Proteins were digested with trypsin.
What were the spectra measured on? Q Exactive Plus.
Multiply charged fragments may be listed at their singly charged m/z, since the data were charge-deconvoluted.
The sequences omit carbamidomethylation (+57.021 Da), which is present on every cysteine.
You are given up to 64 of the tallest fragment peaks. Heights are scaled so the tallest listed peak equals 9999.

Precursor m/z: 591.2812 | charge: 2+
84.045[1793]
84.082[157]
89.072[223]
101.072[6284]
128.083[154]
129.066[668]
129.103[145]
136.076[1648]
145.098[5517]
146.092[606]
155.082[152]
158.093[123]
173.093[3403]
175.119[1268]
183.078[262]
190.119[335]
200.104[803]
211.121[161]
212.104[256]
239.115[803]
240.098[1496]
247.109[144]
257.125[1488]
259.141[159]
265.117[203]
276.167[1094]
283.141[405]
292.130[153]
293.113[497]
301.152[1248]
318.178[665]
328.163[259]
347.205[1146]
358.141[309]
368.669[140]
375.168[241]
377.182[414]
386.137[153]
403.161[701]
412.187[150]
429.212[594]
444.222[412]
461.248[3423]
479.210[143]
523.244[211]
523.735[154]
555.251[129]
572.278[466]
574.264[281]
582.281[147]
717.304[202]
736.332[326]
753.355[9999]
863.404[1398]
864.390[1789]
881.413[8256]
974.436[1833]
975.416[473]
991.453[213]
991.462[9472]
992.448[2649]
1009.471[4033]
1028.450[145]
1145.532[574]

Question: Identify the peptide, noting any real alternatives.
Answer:
1. TAQQYENATR: 0.99

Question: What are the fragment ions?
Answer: 753.355 = y(6)+; 991.462 = y(8)-H2O+; 881.413 = y(7)+; 101.072 = imm(Q); 145.098 = a(2)+; 1009.471 = y(8)+; 461.248 = y(4)+; 173.093 = b(2)+; 992.448 = y(8)-NH3+; 84.045 = imm(E-H2O); 864.390 = y(7)-NH3+; 136.076 = imm(Y); 257.125 = QQ internal; 863.404 = y(7)-H2O+; 175.119 = y(1)+; 301.152 = b(3)+; 347.205 = y(3)+; 276.167 = y(2)+; 200.104 = AQ internal; 429.212 = b(4)+; 293.113 = YE internal; 572.278 = y(5)-H2O+; 377.182 = y(6)++; 444.222 = y(4)-NH3+; 283.141 = b(3)-H2O+; 736.332 = y(6)-NH3+; 574.264 = b(5)-H2O+; 328.163 = AQQ internal; 265.117 = YE-CO internal; 259.141 = y(2)-NH3+; 292.130 = QY internal; 155.082 = b(2)-H2O+; 412.187 = b(4)-NH3+; 582.281 = p-H2O++; 368.669 = y(6)-NH3++; 158.093 = y(1)-NH3+

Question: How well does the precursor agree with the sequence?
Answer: With a calculated m/z of 591.2809, the error comes to +0.5 ppm.